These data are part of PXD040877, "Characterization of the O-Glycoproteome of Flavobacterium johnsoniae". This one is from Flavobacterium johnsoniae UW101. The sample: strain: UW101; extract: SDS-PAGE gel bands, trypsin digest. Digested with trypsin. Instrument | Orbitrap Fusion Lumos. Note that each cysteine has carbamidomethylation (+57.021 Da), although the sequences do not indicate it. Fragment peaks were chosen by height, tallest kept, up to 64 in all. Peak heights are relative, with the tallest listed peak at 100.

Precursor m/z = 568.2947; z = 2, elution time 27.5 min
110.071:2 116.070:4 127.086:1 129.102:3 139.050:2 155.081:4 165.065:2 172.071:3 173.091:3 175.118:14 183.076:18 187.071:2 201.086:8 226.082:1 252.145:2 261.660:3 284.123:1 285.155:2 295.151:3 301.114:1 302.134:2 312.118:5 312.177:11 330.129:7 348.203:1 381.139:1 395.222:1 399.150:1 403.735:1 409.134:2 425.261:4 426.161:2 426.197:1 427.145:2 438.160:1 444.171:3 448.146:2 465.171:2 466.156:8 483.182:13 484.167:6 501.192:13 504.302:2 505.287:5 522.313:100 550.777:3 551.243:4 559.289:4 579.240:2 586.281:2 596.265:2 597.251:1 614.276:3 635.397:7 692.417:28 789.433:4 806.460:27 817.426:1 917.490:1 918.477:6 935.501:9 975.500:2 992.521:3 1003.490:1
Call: (ac)-TGENGLPIHR
Probability correct: 0.70
Other contenders: something else 0.30
Observed mass: 1134.575 Da
Peak identities:
| m/z | ion |
|---|---|
| 110.071 | immonium H |
| 116.070 | a1 |
| 172.071 | internal-NG |
| 173.091 | a2 |
| 175.118 | y1 |
| 183.076 | b2-H2O |
| 187.071 | internal-GE |
| 201.086 | b2 |
| 285.155 | internal-NGL |
| 295.151 | y2-NH3 |
| 301.114 | internal-GEN |
| 302.134 | a3 |
| 312.118 | b3-H2O |
| 312.177 | y2 |
| 330.129 | b3 |
| 348.203 | internal-PIH |
| 395.222 | y7-NH3²⁺ |
| 403.735 | y7²⁺ |
| 425.261 | y3 |
| 426.161 | b4-H2O |
| 427.145 | b4-NH3 |
| 444.171 | b4 |
| 483.182 | b5-H2O |
| 484.167 | b5-NH3 |
| 501.192 | b5 |
| 504.302 | y4-H2O |
| 505.287 | y4-NH3 |
| 522.313 | y4 |
| 559.289 | parent-H2O²⁺ |
| 586.281 | a6 |
| 596.265 | b6-H2O |
| 597.251 | b6-NH3 |
| 614.276 | b6 |
| 635.397 | y5 |
| 692.417 | y6 |
| 789.433 | y7-NH3 |
| 806.460 | y7 |
| 917.490 | y8-H2O |
| 918.477 | y8-NH3 |
| 935.501 | y8 |
| 975.500 | y9-NH3 |
| 992.521 | y9 |